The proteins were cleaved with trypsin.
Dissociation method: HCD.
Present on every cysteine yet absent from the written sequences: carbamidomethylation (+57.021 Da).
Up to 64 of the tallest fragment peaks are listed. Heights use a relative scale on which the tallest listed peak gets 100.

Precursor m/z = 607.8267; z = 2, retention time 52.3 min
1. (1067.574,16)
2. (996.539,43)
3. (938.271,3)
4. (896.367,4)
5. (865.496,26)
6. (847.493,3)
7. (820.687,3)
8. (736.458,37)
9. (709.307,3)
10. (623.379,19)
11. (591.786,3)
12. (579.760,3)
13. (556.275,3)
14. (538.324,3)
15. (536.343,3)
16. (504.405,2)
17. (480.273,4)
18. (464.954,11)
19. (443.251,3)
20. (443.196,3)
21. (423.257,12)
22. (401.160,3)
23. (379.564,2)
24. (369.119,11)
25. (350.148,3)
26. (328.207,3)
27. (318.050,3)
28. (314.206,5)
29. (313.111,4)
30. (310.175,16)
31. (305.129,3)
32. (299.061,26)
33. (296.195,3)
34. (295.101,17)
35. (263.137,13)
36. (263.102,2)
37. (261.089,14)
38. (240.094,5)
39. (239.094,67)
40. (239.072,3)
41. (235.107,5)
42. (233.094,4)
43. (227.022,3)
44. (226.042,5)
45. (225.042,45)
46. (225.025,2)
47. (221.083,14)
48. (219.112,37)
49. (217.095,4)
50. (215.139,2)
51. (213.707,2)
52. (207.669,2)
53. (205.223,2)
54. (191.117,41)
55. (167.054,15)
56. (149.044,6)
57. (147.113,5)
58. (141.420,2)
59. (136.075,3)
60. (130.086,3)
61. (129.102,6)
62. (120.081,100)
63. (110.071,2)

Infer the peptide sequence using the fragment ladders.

The 2+ precursor ion, m/z 607.8267, has neutral mass 1213.639 Da.

Stepping through the y ions from the C-terminus, beginning from water plus a proton (19.018):
y1 147.113: +128.095 = K
y2 310.175: +163.062 = Y
y3 423.257: +113.082 = L/I
y4 536.343: +113.086 = L/I
y5 623.379: +87.036 = S
y6 736.458: +113.079 = L/I
y7 865.496: +129.038 = E
y8 996.539: +131.043 = M
y9 1067.574: +71.035 = A
What remains between the final y ion and the whole peptide (MH+)? 147.07 = F

b-ion series, N-terminus onward, starting at 1.007 (a proton):
b2 219.112: +218.105 = a mass that would fit A + F
b3 350.148: +131.036 = M

Matched to FAMELSIIYK, 1213.642 Da calc. The mass differences alone cannot distinguish L from I.

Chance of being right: 0.99
Identified fragments:
120.08 → imm F
129.10 → y1-H2O
130.09 → y1-NH3
136.08 → imm Y
147.11 → y1
191.12 → a2
219.11 → b2
233.09 → int. ME-CO
261.09 → int. ME
296.20 → int. LSI-H2O
310.18 → y2
314.21 → int. LSI
350.15 → b3
423.26 → y3
443.25 → int. ELSI
536.34 → y4
623.38 → y5
736.46 → y6
847.49 → y7-H2O
865.50 → y7
996.54 → y8
1067.57 → y9